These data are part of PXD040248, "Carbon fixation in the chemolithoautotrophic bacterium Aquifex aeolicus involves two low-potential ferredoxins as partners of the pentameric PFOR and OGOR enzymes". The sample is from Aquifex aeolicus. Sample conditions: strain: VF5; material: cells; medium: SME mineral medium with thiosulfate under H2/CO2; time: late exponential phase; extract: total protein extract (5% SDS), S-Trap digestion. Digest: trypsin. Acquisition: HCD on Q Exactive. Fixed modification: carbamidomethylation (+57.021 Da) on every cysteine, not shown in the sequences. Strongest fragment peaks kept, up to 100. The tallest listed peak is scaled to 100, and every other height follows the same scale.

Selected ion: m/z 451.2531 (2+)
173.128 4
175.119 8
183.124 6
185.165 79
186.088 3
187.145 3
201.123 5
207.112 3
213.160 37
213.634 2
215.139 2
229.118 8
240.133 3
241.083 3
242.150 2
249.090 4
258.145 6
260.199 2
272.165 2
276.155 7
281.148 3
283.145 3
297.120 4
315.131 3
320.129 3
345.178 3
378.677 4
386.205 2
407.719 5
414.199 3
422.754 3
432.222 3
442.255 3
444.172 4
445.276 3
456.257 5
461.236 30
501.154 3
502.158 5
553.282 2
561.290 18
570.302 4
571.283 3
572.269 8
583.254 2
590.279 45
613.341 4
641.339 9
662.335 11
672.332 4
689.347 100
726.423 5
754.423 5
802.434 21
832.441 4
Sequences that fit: {"VLVEGQEK": 0.99}
Modified residues: none
Monoisotopic mass: 900.4916 Da
Bond coverage: 5 of 7
Organism: Aquifex aeolicus
Residues the ladder does not order: G5-Q6, E7-K8
What each peak is:
689.347: y6
185.165: a2
590.279: y5
213.160: b2
461.236: y4
802.434: y7
572.269: y5-H2O
229.118: internal VE
276.155: y2
258.145: y2-H2O
201.123: internal VE-CO
297.120: internal EGQ-H2O
444.172: internal EGQE
186.088: internal GQ
315.131: internal EGQ
345.178: y6^2+
414.199: internal VEGQ
386.205: y3-H2O
Probably mixed in: RAIDNALK [z=2] - y2 260.199, y4 445.276, b4 456.257, b5 570.302, b6 641.339, b7 754.423